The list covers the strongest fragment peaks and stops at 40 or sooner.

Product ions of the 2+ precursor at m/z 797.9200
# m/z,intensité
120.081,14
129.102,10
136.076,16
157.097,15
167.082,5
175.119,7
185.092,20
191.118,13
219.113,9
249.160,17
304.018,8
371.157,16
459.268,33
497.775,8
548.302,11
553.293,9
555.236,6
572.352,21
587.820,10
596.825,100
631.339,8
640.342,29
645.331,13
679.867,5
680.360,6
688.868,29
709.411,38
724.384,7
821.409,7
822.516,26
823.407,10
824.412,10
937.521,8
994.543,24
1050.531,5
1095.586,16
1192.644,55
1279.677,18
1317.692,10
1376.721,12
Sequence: FAPSPTGDIHIGNLR (prob. 99%)
Chemical formula: C71H111N21O21
Monoisotopic mass: 1593.8263 Da
Share of listed intensity explained: 78%
Bond coverage: 11 of 14
Protein match: Glutamate--tRNA ligase (gltX, A0AAI8QG78)
Protein positions: 4-18
Species: Helicobacter cinaedi
Measured neutral mass: 1593.825 Da
Identified fragments: y1 175.119, y4 459.268, y5 572.352, y6 709.411, y8 937.521, y9 994.543, y9(2+) 497.775, y10 1095.586, y10(2+) 548.302, y11 1192.644, y11(2+) 596.825, y12 1279.677, y12(2+) 640.342, y13 1376.721, y13(2+) 688.868, y14(2+) 724.384, b2 219.113, y11-H2O(2+) 587.820, y12-H2O(2+) 631.339, y13-H2O(2+) 679.867, y13-NH3(2+) 680.360, a2 191.118, int. PS-CO 157.097, int. PS-H2O 167.082, int. PS 185.092, int. PTGD 371.157, imm(F) 120.081

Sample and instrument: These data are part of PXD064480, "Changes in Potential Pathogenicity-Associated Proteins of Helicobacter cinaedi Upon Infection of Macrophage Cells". Taxon: Helicobacter cinaedi CCUG 18818 = ATCC BAA-847. Recorded for this sample: strain: ATCC BAA-847. Protein digestion was performed with trypsin. Measurements were performed with Q Exactive HF as the instrument.